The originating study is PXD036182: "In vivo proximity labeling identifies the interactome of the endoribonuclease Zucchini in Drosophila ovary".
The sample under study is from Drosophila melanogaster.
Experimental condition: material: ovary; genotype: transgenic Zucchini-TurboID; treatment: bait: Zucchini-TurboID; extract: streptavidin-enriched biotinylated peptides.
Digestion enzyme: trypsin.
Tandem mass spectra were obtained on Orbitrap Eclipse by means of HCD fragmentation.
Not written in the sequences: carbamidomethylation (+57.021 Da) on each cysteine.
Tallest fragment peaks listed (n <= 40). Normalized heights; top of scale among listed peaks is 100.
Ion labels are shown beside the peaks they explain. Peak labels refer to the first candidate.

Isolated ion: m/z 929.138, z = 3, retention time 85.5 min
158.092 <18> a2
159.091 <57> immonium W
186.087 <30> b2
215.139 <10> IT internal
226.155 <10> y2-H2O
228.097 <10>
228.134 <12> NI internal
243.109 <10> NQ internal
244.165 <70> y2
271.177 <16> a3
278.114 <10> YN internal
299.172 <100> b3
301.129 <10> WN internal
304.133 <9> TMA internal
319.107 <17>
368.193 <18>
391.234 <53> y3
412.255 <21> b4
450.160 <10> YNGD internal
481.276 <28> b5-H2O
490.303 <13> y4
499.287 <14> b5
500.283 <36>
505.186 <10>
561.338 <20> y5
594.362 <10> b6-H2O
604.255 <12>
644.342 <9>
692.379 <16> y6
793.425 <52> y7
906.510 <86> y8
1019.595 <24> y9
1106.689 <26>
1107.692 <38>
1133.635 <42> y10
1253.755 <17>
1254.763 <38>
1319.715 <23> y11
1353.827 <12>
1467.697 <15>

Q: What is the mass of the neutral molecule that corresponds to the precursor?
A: The calculation (m/z − 1.00728) × 3 returns 2784.392 Da.

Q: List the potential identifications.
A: NALLSLYNGDYNQWNIITMAVFPK
How sure: almost certain

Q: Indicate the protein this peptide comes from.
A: Innexin inx4 (zpg, Q9VRX6), residues 213 to 236.

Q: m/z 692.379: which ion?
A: m/z 692.379 is identified as y6, representing the last 6 residues (MAVFPK), charge 1+.

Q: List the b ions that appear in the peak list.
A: b2, b3, b4 and b5.

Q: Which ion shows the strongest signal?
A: What appears at m/z 299.172 is b3, namely the first 3 residues (NAL), charge 1+.